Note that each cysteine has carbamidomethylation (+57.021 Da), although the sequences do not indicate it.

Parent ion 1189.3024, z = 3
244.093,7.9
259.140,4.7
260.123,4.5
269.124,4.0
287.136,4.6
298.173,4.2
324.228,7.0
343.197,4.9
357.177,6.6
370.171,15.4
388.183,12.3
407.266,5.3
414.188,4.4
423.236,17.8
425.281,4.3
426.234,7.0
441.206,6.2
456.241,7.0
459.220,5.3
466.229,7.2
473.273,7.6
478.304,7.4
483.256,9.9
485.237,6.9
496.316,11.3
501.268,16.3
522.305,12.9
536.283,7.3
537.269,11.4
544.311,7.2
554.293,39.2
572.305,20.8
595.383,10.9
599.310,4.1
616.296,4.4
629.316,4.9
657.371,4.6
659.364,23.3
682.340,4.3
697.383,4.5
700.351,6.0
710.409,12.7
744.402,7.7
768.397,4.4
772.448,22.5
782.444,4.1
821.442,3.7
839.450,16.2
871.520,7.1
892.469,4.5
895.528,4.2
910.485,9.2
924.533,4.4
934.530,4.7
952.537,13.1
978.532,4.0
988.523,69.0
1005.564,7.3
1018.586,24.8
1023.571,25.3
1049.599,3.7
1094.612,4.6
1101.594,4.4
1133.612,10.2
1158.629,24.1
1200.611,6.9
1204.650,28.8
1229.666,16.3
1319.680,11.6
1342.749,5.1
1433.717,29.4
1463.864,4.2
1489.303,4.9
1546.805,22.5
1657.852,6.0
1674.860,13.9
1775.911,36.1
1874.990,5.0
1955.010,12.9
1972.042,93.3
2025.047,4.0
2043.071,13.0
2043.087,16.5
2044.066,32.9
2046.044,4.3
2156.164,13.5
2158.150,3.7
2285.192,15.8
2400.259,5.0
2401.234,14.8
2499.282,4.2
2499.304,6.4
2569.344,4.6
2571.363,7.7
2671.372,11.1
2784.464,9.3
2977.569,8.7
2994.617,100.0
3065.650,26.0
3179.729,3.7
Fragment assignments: 423.24 [y3]; 522.31 [y4]; 659.36 [y5]; 772.45 [y6]; 871.52 [y7]; 1018.59 [y8]; 1133.61 [y9]; 1204.65 [y10]; 1319.68 [y11]; 1433.72 [y12]; 1546.81 [y13]; 1674.86 [y14]; 1775.91 [y15]; 1874.99 [y16]; 1972.04 [y17]; 2043.07 [y18]; 2156.16 [y19]; 2285.19 [y20]; 1200.61 [y21++]; 2499.28 [y22]; 2671.37 [y24]; 2784.46 [y25]; 2994.62 [y27]; 3065.65 [y28]; 260.12 [b3]; 388.18 [b4]; 501.27 [b5]; 572.31 [b6]; 782.44 [b8]; 895.53 [b9]; 259.14 [y2-NH3]; 1657.85 [y14-NH3]; 1955.01 [y17-NH3]; 2025.05 [y18-H2O]; 2977.57 [y27-NH3]; 1489.30 [y27-NH3++]; 370.17 [b4-H2O]; 483.26 [b5-H2O]; 554.29 [b6-H2O]; 1049.60 [b11-H2O]; 473.27 [a5]; 544.31 [a6]; 269.12 [int. GTQ-H2O]; 287.14 [int. GTQ]; 324.23 [int. PLL]; 343.20 [int. TQL]; 426.23 [int. PVTQ]; 496.32 [int. PLLTA]; 595.38 [int. PLLTAV]
Top candidate: TGTQLAPLLTAVDELAPVTQLNDADFVLHVFTR
Chance of being right: 99%
Mods: none; Chemical formula: C161H257N41O50; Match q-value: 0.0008; Source protein: Trans-aconitate 2-methyltransferase (tam1, A0ABY3YT96); Precursor neutral mass: 3564.885 Da

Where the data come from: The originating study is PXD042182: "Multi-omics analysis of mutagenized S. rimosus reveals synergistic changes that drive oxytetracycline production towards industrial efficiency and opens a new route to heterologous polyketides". Sample organism: Streptomyces rimosus subsp. rimosus. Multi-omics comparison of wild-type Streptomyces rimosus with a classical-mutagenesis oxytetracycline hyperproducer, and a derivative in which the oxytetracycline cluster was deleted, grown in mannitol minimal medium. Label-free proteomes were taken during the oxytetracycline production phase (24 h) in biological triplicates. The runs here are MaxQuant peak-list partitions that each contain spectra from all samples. Recorded for this sample: material: cells. Digestion enzyme: trypsin. What were the spectra measured on? Q Exactive HF. Note that fragments of known charge are reported as if singly charged.